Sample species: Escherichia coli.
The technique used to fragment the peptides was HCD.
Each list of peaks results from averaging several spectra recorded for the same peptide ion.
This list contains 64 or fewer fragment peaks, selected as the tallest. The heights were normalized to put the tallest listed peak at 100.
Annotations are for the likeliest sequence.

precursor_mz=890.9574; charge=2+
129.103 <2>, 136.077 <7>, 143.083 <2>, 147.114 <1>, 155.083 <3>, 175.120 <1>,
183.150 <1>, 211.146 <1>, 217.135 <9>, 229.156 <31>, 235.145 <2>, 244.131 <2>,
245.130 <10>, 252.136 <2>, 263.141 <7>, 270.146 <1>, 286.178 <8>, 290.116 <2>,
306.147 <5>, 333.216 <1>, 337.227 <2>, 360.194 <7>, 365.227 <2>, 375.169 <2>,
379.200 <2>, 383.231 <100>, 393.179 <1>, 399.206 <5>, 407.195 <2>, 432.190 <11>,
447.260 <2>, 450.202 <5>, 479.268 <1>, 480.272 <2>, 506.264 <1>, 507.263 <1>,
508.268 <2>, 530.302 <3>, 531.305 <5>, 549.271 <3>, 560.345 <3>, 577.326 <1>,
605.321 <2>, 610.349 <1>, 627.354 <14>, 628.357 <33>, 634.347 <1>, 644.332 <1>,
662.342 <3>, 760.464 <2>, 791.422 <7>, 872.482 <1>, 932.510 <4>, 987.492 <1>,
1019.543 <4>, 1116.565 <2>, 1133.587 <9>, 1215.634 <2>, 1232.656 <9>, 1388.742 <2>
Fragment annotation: 147.114 y_1 +K | 333.216 y_3 +SV | 447.260 y_4 +N | 560.345 y_5 +L | 760.464 y_7 +TV | 932.510 y_9 +GD | 1019.543 y_10 +S | 1133.587 y_11 +N | 1232.656 y_12 +V | 1388.742 y_14 +GV | 143.083 b_1 +[+43.0058]-V | 306.147 b_2 +Y | 393.179 b_3 +S | 450.202 b_4 +G | 549.271 b_5 +V | 129.103 y_1-H2O | 229.156 y_2-NH3 | 1116.565 y_11-NH3 | 1215.634 y_12-NH3 | 375.169 b_3-H2O | 432.190 b_4-H2O | 244.131 internal SGV | 407.195 internal YSGV | 136.077 immonium Y
Suggested sequence: [+43.0058]-VYSGVVNSGDTVLNSVK
Estimated confidence: 0.99
Other possibilities: n/a
Modified residues: carbamylation on the N-terminus | Chemical formula: C76H125N21O28 | Explained intensity: 31% | Backbone bonds with an ion: 13 of 16